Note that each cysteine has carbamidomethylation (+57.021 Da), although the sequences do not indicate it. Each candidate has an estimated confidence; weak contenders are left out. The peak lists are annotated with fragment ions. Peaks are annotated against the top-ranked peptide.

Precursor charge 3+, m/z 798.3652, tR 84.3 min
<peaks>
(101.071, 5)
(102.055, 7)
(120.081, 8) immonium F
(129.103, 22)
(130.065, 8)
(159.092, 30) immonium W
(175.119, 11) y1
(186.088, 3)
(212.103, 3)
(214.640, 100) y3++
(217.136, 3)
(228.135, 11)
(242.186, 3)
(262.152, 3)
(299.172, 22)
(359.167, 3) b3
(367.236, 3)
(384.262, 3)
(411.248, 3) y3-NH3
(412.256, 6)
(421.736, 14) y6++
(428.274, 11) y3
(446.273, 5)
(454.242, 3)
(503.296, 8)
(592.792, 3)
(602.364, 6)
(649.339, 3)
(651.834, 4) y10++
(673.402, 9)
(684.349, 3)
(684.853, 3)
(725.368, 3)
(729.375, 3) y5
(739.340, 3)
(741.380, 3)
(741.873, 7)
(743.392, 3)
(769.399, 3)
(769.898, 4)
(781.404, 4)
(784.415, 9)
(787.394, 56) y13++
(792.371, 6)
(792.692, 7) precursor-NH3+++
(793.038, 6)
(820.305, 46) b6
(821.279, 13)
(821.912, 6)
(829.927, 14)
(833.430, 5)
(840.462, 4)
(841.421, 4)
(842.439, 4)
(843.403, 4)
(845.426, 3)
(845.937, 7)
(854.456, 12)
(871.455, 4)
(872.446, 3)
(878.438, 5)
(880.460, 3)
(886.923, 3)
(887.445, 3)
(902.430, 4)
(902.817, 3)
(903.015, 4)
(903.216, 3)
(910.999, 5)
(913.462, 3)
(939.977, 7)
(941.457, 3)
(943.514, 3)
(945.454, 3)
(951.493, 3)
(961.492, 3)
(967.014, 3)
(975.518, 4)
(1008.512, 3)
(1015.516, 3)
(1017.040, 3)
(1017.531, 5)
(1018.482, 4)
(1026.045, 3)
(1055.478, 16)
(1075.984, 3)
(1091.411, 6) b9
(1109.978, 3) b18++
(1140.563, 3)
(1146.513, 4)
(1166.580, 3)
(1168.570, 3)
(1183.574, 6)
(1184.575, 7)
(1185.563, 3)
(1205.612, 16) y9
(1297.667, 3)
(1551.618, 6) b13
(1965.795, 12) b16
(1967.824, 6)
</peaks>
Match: SRDWCDPSSPFTDLWDPRR (prob. 0.90)
Formula: C104H149N31O33S; Calculated mass: 2392.0655 Da; Precursor error: +3.5 ppm; Backbone bonds with an ion: 8 of 18; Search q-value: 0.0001

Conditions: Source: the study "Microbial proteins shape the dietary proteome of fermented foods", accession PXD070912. Sample details: material: tempeh; extract: SDS lysate, S-Trap tryptic peptides. Proteolysis: trypsin. MS/MS on Orbitrap Exploris 480, fragmentation by HCD.